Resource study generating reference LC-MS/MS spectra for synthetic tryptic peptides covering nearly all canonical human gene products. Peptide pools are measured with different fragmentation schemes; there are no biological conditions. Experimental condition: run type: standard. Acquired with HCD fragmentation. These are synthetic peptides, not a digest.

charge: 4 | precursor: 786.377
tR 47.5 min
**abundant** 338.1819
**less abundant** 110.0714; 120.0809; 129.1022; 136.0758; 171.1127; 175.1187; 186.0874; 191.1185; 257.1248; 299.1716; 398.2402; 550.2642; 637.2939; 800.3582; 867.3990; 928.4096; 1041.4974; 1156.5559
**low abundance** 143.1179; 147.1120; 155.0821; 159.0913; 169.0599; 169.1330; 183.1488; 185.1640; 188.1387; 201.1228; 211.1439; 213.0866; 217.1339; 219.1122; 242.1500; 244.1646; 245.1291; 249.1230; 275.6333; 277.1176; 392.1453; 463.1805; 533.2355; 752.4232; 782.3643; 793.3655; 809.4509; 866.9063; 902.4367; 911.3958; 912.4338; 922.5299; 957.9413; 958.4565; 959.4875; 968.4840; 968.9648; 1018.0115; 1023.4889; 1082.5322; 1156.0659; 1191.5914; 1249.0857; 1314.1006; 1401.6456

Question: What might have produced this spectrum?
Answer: LGQAFEDAFEVLRQHSTGDLQYSPDYR [high, 99%]

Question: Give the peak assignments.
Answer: y2 = 338.1819 | imm(F) = 120.0809 | y6 = 800.3582 | y5 = 637.2939 | imm(Y) = 136.0758 | b3 = 299.1716 | y4 = 550.2642 | y1 = 175.1187 | imm(H) = 110.0714 | b2 = 171.1127 | int GQA = 257.1248 | int GQ = 186.0874 | y7 = 928.4096 | int AF-CO = 191.1185 | y8 = 1041.4974 | int FE = 277.1176 | int FED = 392.1453 | int AFED = 463.1805 | int FE-CO = 249.1230 | a2 = 143.1179 | y8-H2O = 1023.4889 | y21²⁺ = 1249.0857 | int PD = 213.0866 | y17²⁺ = 1018.0115 | int AF = 219.1122 | int LQ = 242.1500 | y7-NH3 = 911.3958 | y20²⁺ = 1191.5914 | y19²⁺ = 1156.0659 | y4-NH3 = 533.2355 | y18²⁺ = 1082.5322 | y4²⁺ = 275.6333 | y12 = 1401.6456 | y16²⁺ = 968.4840

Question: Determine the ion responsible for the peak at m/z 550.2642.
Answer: m/z 550.2642 = y4; the last 4 residues (PDYR), charge 1+.